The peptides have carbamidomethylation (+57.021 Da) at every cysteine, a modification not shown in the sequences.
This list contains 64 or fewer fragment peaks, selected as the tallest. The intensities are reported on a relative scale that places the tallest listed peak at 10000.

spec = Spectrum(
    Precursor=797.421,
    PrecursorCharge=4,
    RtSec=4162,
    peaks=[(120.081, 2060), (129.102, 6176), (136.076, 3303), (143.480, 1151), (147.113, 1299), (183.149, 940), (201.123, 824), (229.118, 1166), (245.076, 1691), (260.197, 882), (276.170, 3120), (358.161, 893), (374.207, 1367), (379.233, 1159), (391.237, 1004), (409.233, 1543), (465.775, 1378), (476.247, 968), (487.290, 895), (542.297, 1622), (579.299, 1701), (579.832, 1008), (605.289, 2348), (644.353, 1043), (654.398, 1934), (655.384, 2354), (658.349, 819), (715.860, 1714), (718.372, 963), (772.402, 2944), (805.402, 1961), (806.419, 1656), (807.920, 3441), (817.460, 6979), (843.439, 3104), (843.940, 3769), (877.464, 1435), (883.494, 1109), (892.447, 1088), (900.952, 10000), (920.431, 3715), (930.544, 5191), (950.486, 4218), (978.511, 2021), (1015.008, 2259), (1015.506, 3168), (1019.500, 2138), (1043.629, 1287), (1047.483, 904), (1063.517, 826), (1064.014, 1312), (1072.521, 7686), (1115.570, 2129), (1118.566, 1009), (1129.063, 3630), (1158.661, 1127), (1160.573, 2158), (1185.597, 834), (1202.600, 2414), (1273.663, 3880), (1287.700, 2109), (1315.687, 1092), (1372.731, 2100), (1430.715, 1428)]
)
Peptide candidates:
1) FKPAPLYILDEVDAALDLSHTANIGMMIK [firm]
Modified residues: none; Share of listed intensity explained: 82%; Backbone bonds with an ion: 22 of 28; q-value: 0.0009
Fragment ions: 147.113 (y1), 260.197 (y2), 391.237 (y3), 579.299 (y5), 806.419 (y7), 877.464 (y8), 978.511 (y9), 1115.570 (y10), 1202.600 (y11), 1315.687 (y12), 658.349 (y12++), 1430.715 (y13), 715.860 (y13++), 772.402 (y14++), 807.920 (y15++), 843.439 (y16++), 900.952 (y17++), 950.486 (y18++), 1015.008 (y19++), 1072.521 (y20++), 1129.063 (y21++), 1185.597 (y22++), 276.170 (b2), 654.398 (b6), 817.460 (b7), 409.233 (b7++), 930.544 (b8), 465.775 (b8++), 1043.629 (b9), 1158.661 (b10), 579.832 (b10++), 1287.700 (b11), 644.353 (b11++), 129.102 (y1-H2O), 374.207 (y3-NH3), 892.447 (y17-NH3++), 1063.517 (y20-H2O++), 1064.014 (y20-NH3++), 201.123 (int. LS), 229.118 (int. LD), 245.076 (int. DE), 358.161 (int. LDE), 379.233 (int. PAPL), 487.290 (int. PLYI), 542.297 (int. PAPLY), 655.384 (int. PAPLYI), 120.081 (immonium F), 136.076 (immonium Y), 843.940 (y16++ isotope), 1015.506 (y19++ isotope)

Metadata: The sample under study is from Caenorhabditis elegans. Recorded for this sample: treatment: BS3 cross-linking; dose: 0.5 mM BS3; extract: in-gel trypsin digest of cross-linked bands. Peptides were generated by digestion with trypsin. Acquired on Orbitrap Ascend.